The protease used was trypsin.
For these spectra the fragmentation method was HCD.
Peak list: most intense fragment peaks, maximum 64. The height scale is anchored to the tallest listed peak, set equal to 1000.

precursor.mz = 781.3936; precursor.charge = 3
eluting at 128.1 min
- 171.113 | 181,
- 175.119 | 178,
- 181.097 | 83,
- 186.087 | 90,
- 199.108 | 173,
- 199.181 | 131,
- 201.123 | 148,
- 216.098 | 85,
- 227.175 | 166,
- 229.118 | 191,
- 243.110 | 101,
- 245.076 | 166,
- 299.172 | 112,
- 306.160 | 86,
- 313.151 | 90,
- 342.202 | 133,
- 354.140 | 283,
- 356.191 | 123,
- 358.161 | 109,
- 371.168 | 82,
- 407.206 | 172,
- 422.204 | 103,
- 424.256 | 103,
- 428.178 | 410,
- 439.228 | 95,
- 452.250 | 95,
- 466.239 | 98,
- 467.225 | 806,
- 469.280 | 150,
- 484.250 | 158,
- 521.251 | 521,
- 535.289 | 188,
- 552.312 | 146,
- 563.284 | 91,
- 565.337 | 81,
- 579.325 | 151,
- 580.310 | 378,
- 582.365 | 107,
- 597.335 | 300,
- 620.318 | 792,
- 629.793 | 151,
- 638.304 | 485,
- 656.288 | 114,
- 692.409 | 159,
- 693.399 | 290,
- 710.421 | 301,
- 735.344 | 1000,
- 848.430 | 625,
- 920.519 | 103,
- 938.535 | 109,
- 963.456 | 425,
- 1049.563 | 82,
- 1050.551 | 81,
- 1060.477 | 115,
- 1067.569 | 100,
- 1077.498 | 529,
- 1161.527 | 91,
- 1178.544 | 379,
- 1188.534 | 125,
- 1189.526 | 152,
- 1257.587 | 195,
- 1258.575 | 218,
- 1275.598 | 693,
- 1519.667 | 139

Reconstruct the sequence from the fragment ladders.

Precursor m/z = 781.3936, charge = 3+, neutral mass = 2341.159 Da.

y series, C-terminal residue first, counted from water plus a proton (19.018):
y1 175.119: +156.101 = R
y2 306.160: +131.041 = M
y3 407.206: +101.046 = T
y4 521.251: +114.045 = N
y5 620.318: +99.067 = V
y6 735.344: +115.026 = D
y7 848.430: +113.086 = L/I
y8 963.456: +115.026 = D
y9 1077.498: +114.042 = N
y10 1178.544: +101.046 = T
y11 1275.598: +97.054 = P
y13 1519.667: +244.069 = a gap that could be D + E, or M(+15.99) + P
MH+ exceeds the last y ion by 822.50, corresponding to a stretch of undetermined residues

Stepping through the b ions from the N-terminus, beginning from a proton (1.007):
b2 186.087: +185.080 = a gap that could be A + N, or G + Q
b4 371.168: +185.081 = a gap that could be A + N, or G + Q
b5 484.250: +113.082 = L/I
b6 597.335: +113.085 = L/I
b7 710.421: +113.086 = L/I
b9 938.535: +228.114 = a gap that could be D + L/I, or E + V
b10 1067.569: +129.034 = E

Between the cleavages of b 710.421 and y 1519.667, by the precursor mass: 113.09 = L/I
Between the cleavages of b 938.535 and y 1519.667, by the precursor mass: 115.03 = D

Sequence with mass gaps: <gap 185.080><gap 185.081>LLLLDEPTNDLDVNTMR. L = Leu or Ile.

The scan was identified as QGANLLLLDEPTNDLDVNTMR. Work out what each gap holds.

QG weighs 185.080, for the gap of 185.080.
AN weighs 185.080, for the gap of 185.081.
Whole peptide: calculated 2341.158 Da, measured 2341.159.

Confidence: high
Peak annotations:
171.113: internal PT-CO
175.119: y1
181.097: internal PT-H2O
186.087: b2
199.108: internal PT
199.181: internal LL-CO
201.123: internal LD-CO
216.098: internal TN
227.175: internal LL
229.118: internal LD
243.110: internal GAN
245.076: internal DE
299.172: internal ANL
306.160: y2
313.151: internal PTN
342.202: internal LLD
354.140: b4-NH3
356.191: internal GANL
358.161: internal LDE
371.168: b4
407.206: y3
428.178: internal PTND
466.239: b5-H2O
467.225: b5-NH3
484.250: b5
521.251: y4
579.325: b6-H2O
580.310: b6-NH3
597.335: b6
620.318: y5
629.793: y11-NH3^2
638.304: y11^2
656.288: internal PTNDLD
692.409: b7-H2O
693.399: b7-NH3
710.421: b7
735.344: y6
848.430: y7
920.519: b9-H2O
938.535: b9
963.456: y8
1049.563: b10-H2O
1050.551: b10-NH3
1060.477: y9-NH3
1067.569: b10
1077.498: y9
1161.527: y10-NH3
1178.544: y10
1257.587: y11-H2O
1258.575: y11-NH3
1275.598: y11
1519.667: y13